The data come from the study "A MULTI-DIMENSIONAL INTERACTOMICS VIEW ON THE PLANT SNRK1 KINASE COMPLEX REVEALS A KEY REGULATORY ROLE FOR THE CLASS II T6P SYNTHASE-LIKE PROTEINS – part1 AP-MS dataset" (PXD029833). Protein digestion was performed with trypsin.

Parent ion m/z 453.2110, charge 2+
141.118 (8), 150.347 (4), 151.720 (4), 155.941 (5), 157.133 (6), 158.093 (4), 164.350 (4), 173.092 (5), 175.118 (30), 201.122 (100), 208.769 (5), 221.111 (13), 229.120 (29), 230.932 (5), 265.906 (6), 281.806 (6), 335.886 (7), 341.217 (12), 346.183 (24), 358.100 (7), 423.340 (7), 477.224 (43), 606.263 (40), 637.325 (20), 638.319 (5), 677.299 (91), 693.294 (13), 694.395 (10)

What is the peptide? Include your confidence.
* DLAEMGNR	secure

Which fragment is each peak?
158.093	y1-NH3+
175.118	y1+
201.122	a2+
229.120	b2+
346.183	y3+
477.224	y4+
606.263	y5+
677.299	y6+

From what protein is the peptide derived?
E3 ubiquitin ligase PQT3-like (At5g47430, B9DFV2), residues 596 to 603 (not unique: other genes encoding it, 9).